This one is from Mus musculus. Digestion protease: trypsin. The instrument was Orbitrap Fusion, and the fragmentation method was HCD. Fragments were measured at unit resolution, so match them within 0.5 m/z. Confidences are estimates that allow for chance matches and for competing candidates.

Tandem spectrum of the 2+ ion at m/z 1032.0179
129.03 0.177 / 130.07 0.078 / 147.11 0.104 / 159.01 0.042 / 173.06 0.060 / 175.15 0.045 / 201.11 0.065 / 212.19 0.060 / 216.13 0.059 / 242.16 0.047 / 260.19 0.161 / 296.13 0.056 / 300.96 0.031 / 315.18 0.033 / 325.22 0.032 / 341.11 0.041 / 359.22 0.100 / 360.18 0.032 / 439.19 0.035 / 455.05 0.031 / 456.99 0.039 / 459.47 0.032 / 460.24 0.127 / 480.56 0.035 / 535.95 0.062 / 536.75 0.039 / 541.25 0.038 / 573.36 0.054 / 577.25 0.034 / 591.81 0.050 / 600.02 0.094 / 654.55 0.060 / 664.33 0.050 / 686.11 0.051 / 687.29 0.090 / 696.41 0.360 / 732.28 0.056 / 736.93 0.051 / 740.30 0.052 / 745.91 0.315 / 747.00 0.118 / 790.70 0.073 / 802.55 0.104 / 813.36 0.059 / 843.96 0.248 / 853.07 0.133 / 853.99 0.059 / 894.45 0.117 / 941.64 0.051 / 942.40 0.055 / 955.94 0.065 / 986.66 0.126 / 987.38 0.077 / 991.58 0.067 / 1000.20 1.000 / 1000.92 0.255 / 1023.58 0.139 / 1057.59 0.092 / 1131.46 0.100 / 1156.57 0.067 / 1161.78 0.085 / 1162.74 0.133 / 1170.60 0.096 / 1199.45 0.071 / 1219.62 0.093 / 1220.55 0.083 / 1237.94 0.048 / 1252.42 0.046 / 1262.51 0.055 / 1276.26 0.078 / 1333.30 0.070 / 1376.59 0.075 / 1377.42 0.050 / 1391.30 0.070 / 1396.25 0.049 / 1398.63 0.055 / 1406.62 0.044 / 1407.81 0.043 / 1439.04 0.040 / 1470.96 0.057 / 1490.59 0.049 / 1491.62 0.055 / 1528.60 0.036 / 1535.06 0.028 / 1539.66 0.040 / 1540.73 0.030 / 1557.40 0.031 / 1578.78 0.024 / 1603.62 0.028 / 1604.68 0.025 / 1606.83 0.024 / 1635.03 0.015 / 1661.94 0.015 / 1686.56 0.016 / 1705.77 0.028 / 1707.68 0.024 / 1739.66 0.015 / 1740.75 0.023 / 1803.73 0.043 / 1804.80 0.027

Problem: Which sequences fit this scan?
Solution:
1. M(ox)EEEIRQQSDEVLTVIK (prob. 0.99)

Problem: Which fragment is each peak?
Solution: y1 at 147.11, y2 at 260.19, y3 at 359.22, y4 at 460.24, y5 at 573.36, y10 at 1131.46, y15^2 at 894.45, b10 at 1262.51, b11^2 at 696.41, b12 at 1490.59, b12^2 at 745.91, b13 at 1603.62, b13^2 at 802.55, b14^2 at 853.07, b15 at 1803.73, y1-H2O at 129.03, y2-H2O at 242.16, y12-NH3 at 1398.63, b11-H2O^2 at 687.29, b14-H2O^2 at 843.96, y3 iso1 at 360.18, b12 iso1 at 1491.62, b13 iso1 at 1604.68, b15 iso1 at 1804.80